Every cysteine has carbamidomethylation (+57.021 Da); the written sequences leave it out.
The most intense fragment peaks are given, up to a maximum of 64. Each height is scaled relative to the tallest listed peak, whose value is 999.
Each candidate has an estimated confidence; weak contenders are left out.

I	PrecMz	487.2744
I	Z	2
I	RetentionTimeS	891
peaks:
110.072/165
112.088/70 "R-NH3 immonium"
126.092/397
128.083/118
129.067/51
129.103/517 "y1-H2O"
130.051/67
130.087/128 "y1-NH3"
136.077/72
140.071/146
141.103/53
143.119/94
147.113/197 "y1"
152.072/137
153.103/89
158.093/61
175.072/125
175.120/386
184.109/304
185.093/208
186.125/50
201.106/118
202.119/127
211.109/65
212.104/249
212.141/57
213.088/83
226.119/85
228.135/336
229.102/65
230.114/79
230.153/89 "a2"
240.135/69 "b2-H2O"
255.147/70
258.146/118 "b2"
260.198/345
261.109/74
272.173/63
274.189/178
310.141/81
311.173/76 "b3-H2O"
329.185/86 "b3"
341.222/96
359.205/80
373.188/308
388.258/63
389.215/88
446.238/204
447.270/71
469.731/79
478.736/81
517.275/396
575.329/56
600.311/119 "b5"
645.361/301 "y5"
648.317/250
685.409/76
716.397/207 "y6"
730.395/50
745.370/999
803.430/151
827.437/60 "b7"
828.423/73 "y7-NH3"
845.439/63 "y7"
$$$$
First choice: KEADRLNK [fairly confident, 90%]
Modified residues: none; Molecular formula: C40H72N14O14; Theoretical neutral mass: 972.5352 Da; Intensity explained: 22%; Backbone bonds with an ion: 5 of 7; Organism: Homo sapiens

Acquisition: Sample from Homo sapiens. The sample was digested using trypsin. Acquisition: HCD on Q Exactive.